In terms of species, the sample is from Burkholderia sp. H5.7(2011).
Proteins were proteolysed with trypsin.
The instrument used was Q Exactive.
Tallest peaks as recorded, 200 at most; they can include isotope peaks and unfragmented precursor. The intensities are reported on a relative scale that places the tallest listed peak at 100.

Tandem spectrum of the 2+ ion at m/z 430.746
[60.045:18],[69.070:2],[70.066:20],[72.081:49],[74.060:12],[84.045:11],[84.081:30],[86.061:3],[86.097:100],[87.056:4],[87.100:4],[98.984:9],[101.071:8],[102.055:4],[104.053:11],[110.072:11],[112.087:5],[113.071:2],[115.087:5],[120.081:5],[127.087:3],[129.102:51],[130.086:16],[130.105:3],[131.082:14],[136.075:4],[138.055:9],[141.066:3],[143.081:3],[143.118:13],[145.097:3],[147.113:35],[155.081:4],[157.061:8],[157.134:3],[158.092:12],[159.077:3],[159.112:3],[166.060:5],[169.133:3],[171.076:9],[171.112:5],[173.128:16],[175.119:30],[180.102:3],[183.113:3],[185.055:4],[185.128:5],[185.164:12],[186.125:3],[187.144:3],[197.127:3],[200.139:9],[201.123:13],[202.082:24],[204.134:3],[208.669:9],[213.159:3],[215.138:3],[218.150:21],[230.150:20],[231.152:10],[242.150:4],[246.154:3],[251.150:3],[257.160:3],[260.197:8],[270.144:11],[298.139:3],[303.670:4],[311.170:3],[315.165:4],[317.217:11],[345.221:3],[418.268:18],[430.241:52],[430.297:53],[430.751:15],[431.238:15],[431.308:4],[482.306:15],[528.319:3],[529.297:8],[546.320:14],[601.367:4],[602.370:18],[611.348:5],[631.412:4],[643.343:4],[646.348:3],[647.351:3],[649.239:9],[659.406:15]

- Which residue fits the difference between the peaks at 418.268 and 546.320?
  Observed 128.052, residue mass 128.059, matched to glutamine (Q).

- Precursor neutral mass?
  Neutral mass = 2 × (m/z − 1.00728) = 859.477 Da.

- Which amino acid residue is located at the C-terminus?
  The residue is lysine (K).

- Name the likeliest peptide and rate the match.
  SNIQSIAK (near certain, 98%)

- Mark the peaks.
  {"86.097": "Imm-L/I", "129.102": "y1-H2O", "147.113": "y1", "84.081": "Imm-K-NH3", "202.082": "b2", "218.150": "y2", "418.268": "y4", "60.045": "a1", "130.086": "y1-NH3", "659.406": "y6", "546.320": "y5", "201.123": "y2-NH3", "84.045": "Imm-Q-NH3", "200.139": "y2-H2O", "101.071": "Imm-Q", "529.297": "y5-NH3", "87.100": "Imm-L/I isotope", "87.056": "Imm-N", "643.343": "b6", "315.165": "b3", "185.055": "b2-NH3", "528.319": "y5-H2O", "298.139": "b3-NH3", "130.105": "y1-H2O isotope"}

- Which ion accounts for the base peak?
  The signal at m/z 86.097 is annotated Imm-L/I: the immonium ion of leucine or isoleucine.

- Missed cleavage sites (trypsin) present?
  Zero.

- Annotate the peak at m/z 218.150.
  m/z 218.150 is y2: the last 2 residues (AK), charge 1+.